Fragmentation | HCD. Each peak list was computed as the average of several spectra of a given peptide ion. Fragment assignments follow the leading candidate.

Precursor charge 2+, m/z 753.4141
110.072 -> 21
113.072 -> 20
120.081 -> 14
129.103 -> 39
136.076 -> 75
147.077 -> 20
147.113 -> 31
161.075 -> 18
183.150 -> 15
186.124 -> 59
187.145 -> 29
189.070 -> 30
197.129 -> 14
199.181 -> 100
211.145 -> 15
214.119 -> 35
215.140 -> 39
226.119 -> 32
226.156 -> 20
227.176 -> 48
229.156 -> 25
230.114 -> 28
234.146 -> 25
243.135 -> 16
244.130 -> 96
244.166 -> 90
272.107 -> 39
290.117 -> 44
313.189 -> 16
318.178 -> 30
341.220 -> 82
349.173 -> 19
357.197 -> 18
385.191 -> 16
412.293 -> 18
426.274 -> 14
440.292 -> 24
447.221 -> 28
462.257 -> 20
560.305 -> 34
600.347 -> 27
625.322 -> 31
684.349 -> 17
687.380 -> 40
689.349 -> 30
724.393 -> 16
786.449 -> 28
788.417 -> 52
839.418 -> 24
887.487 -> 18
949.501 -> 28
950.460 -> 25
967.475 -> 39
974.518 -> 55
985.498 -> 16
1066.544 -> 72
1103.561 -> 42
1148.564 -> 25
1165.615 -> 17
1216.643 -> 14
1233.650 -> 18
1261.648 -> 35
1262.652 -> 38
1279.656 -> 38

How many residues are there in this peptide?
Its length is 13 residues.

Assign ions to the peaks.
{"y1-H2O": 129.103, "Imm-Y": 136.076, "y1": 147.113, "a2": 199.181, "b2": 227.176, "y2": 234.146, "int NVV": 313.189, "b3": 341.220, "y3": 349.173, "a4": 412.293, "int INVV": 426.274, "b4": 440.292, "y4": 462.257, "y5": 625.322, "y6": 724.393, "y7": 839.418, "y8": 967.475, "y9": 1066.544, "y10": 1165.615, "y11-H2O": 1261.648, "y11-H2O isotope": 1262.652, "y11": 1279.656}

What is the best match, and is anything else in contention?
LINVVQDVYLDSK, probability 0.99